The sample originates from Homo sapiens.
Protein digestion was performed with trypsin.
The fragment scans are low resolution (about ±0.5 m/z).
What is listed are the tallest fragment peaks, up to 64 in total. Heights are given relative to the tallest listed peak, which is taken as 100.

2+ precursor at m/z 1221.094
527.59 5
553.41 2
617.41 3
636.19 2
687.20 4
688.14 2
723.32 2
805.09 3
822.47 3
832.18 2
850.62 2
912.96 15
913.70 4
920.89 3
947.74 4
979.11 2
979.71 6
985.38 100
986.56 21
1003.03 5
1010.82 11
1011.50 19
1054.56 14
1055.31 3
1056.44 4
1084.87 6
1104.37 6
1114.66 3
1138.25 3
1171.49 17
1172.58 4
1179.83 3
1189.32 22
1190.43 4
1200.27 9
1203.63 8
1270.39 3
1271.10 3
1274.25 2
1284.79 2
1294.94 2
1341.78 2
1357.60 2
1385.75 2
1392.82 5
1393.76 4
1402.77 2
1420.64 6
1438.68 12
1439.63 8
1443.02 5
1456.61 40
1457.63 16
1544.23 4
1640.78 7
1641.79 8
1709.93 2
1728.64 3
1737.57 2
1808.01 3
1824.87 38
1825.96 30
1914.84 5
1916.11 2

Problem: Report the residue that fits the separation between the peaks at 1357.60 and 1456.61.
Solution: The gap is 99.01, which matches valine (V), residue mass 99.07.

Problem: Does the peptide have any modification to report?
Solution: Yes, list oxidation on M2 and carbamidomethylation on C19.

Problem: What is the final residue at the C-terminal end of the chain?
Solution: R (arginine).

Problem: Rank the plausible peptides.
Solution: SM[Oxidation]VSPVPSPTGTISVPNSC[Carbamidomethyl]PASPR (99%)

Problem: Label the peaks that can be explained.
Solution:
985.38 → y9
1456.61 → b15
1824.87 → y18
1825.96 → y18 M+1
986.56 → y9 M+1
1011.50 → y20^2
1171.49 → y11
1457.63 → b15 M+1
912.96 → y18^2
1054.56 → y21^2
1438.68 → b15-18
1641.79 → y16 M+1
1439.63 → b15-18 M+1
1640.78 → y16
1914.84 → b19
1172.58 → y11 M+1
1056.44 → b11
687.20 → y6
617.41 → b6
1357.60 → b14
1709.93 → y17-18
1385.75 → y13

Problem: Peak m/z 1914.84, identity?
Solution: The ion b19 gives the peak at m/z 1914.84; it corresponds to the first 19 residues (SMVSPVPSPTGTISVPNSC), charge 1+.

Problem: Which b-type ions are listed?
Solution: b6, b11, b14, b15 and b19.